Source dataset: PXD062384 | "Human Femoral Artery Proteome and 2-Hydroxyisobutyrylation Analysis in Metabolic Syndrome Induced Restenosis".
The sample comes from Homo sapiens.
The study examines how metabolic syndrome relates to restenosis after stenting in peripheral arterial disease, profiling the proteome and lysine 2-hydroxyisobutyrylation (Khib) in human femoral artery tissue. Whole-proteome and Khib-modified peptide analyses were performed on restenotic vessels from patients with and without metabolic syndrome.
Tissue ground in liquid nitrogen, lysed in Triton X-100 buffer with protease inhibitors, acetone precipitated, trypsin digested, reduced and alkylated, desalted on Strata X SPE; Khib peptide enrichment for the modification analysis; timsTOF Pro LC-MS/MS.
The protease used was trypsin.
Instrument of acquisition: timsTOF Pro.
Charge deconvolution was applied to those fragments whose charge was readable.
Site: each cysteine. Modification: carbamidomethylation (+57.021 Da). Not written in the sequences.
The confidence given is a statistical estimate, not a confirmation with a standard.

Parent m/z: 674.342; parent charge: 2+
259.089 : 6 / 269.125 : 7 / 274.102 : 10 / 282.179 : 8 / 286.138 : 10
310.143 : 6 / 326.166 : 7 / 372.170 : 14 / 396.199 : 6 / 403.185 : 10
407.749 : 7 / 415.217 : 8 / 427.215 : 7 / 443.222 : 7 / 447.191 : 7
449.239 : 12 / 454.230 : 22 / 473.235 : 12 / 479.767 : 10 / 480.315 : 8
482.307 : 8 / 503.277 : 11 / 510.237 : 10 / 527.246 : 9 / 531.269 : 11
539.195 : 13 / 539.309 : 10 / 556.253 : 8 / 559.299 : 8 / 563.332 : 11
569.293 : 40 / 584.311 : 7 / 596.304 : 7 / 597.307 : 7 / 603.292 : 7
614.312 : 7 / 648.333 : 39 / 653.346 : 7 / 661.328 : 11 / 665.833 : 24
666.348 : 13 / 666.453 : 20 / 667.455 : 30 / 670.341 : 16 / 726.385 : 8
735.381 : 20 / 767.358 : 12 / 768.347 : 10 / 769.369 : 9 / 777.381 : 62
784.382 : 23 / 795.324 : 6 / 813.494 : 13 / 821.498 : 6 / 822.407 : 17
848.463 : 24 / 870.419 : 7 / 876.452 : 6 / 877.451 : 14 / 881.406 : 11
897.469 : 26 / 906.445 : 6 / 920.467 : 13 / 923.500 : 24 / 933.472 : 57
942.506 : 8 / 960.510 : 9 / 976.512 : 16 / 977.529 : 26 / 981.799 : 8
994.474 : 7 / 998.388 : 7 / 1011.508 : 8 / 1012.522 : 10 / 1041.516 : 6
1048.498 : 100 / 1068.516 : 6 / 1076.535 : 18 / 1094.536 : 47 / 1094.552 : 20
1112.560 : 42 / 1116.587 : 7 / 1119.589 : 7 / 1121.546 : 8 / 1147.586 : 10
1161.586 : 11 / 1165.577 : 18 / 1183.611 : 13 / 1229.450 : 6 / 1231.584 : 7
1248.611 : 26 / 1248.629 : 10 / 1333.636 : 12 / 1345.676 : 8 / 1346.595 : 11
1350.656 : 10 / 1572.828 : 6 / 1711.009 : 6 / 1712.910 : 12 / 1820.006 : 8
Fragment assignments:
282.179: b3-H2O
415.217: b4
454.230: b5-H2O
648.333: y5
665.833: parent-NH3^2
777.381: y6
876.452: y7
933.472: y8
1048.498: y9
1161.586: y10
1231.584: y11-NH3
1248.611: y11
Ranked matches:
1) VSIDGVEWSDIK: high
Elemental formula: C60H94N14O21
Theoretical neutral mass: 1346.6718 Da
Explained intensity: 26%
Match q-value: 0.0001
From protein: Phosphofurin acidic cluster sorting protein 1 (PACS1, Q6VY07)
Protein's organism: Homo sapiens
Neutral mass: 1346.669 Da
Order not shown by the fragments: W8-K12